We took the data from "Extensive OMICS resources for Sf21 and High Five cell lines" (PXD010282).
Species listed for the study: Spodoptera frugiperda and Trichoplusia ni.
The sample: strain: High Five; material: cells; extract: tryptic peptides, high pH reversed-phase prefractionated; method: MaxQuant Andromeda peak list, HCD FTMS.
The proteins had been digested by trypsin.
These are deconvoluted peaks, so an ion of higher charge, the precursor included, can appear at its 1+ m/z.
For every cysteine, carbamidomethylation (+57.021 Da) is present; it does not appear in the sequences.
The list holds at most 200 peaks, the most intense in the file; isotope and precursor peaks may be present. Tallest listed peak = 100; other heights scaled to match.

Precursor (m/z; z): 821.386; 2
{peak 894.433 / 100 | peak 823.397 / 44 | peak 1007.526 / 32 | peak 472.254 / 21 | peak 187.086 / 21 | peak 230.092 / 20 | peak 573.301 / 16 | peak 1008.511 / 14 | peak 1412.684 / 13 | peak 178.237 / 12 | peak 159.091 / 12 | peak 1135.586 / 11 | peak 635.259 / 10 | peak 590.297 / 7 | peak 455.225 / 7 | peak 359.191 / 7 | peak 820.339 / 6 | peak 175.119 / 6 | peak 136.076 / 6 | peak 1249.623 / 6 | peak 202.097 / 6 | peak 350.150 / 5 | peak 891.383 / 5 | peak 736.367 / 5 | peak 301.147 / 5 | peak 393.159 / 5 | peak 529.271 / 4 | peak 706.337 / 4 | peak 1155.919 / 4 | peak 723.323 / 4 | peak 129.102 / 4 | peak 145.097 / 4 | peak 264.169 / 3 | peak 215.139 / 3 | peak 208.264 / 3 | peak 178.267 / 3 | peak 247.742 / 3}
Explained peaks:
175.119	y1 +R
472.254	y4 +PAE
573.301	y5 +T
736.367	y6 +Y
823.397	y7 +S
894.433	y8 +A
1007.526	y9 +I
1135.586	y10 +Q
1249.623	y11 +N
1412.684	y12 +Y
230.092	b1 +[+43.0058]-W
393.159	b2 +Y
635.259	b4 +NQ
455.225	y4-NH3
202.097	a1
136.076	imm. Y
159.091	imm. W
Possible identities: {"[+43.0058]-WYNQIASYTPAER": "good"}
Modified residues: carbamylation on the N-terminus | Theoretical neutral mass: 1640.7583 Da | Explained intensity: 72% | Backbone bonds with an ion: 10 of 12 | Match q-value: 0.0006 | Protein match: Elongation factor 1-beta' (LOC113507643, A0A7E5WZM8) | Location: 55-67 | Precursor neutral mass: 1640.757 Da